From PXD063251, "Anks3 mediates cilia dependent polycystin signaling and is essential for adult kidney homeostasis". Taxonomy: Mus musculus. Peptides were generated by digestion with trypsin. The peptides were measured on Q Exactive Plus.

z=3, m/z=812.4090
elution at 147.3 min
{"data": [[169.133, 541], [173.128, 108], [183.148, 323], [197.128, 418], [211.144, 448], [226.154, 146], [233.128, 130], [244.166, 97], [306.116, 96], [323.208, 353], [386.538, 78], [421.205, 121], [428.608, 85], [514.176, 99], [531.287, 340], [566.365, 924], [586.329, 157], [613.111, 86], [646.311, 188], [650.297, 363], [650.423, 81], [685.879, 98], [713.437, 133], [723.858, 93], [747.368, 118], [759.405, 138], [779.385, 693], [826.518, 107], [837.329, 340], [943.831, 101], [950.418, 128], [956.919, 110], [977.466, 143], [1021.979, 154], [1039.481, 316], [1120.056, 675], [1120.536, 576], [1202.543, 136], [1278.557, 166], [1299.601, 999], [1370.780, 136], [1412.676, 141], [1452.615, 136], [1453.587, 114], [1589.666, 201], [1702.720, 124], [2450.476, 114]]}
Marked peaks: 531.287 = y5; 646.311 = y6 +D; 759.405 = y7 +L; 977.466 = y9 +SM; 1120.536 = y10 +E(+14.02); 1452.615 = y13 +C(+57.02)GD; 1589.666 = y14 +H; 1702.720 = y15 +L; 1021.979 = y18++ +LQV; 1120.056 = y20++ +PV; 779.385 = y21+++ +P; 197.128 = b2 +VP; 956.919 = y17-NH3++; 169.133 = a2; 650.423 = internal PVLQVL
Peptide candidates:
1. VPPVLQVLHC(+57.02)GDE(+14.02)SMLDIGGER - 35%
Measured neutral mass: 2434.205 Da